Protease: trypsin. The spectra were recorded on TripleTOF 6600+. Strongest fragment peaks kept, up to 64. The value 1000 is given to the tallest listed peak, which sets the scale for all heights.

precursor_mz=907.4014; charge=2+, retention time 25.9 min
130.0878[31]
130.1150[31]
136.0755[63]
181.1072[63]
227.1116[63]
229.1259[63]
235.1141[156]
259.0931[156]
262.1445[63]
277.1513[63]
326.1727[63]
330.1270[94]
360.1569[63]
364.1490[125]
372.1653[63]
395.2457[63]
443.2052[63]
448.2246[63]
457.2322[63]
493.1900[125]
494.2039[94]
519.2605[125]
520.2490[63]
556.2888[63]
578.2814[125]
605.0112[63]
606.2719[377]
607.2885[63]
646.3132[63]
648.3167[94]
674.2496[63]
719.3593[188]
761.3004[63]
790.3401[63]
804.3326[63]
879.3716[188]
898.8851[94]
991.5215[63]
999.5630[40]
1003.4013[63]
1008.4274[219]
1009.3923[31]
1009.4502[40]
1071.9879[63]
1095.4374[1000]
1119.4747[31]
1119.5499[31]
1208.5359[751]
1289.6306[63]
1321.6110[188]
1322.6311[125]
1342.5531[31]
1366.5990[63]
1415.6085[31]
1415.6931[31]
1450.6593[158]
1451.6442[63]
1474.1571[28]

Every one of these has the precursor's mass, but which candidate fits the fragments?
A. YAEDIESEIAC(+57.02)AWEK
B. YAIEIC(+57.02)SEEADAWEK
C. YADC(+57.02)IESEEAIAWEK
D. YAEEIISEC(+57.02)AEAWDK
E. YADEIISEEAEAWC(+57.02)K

(D)

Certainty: almost certain
Labelled peaks:
y9: 1095.4374
y10: 1208.5359
b5: 606.2719
y8: 1008.4274
y7: 879.3716
b6: 719.3593
y11: 1321.6110
y12: 1450.6593
int(EE): 259.0931
b3: 364.1490
b4: 493.1900
y4: 519.2605
a5: 578.2814
parent-NH3^2: 898.8851
immonium Y: 136.0755
y2: 262.1445
y3: 448.2246
y13^2: 790.3401
b12: 1366.5990
y1-NH3: 130.0878